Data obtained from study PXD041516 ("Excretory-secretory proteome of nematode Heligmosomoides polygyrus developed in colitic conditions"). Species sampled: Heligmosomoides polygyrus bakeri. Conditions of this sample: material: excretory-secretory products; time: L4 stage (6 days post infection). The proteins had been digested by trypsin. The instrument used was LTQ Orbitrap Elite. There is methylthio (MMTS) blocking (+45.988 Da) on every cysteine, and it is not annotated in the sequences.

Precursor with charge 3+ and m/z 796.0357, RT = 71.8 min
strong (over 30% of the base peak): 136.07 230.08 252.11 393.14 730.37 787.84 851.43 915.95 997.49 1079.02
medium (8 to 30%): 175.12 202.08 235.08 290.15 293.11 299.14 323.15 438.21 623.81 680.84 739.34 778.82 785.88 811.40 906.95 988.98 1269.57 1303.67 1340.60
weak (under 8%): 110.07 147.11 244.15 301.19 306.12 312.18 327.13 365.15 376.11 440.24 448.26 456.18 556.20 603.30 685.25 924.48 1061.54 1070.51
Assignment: NDYYEIEVNGQHLAHYQHR, 0.99
Modified residues: none; Elemental formula: C105H148N32O33; Theoretical neutral mass: 2385.0887 Da; Mass error: -1.4 ppm; Explained intensity: 78%; Cleavages seen: 14 of 18; From protein: Galectin (HPBE_LOCUS11953, A0A183FUQ2); Position in protein: 97-115; Organism: Heligmosomoides polygyrus; Specificity: one end was not made by the enzyme
Fragment annotation: 110.07 is H immonium, 136.07 is Y immonium, 175.12 is y1+, 202.08 is a2+, 230.08 is b2+, 293.11 is int. YE, 299.14 is int. YY-CO, 312.18 is y2+, 323.15 is int. GQH, 327.13 is int. YY, 365.15 is a3+, 376.11 is b3-NH3+, 393.14 is b3+, 440.24 is y3+, 456.18 is int. YYE, 556.20 is b4+, 603.30 is y4+, 623.81 is y10++, 680.84 is y11++, 685.25 is b5+, 730.37 is y12++, 785.88 is y13-H2O++, 811.40 is y6+, 851.43 is y14++, 906.95 is y15-H2O++, 915.95 is y15++, 924.48 is y7+, 988.98 is y16-NH3++, 997.49 is y16++, 1061.54 is y8+, 1070.51 is y17-NH3++, 1079.02 is y17++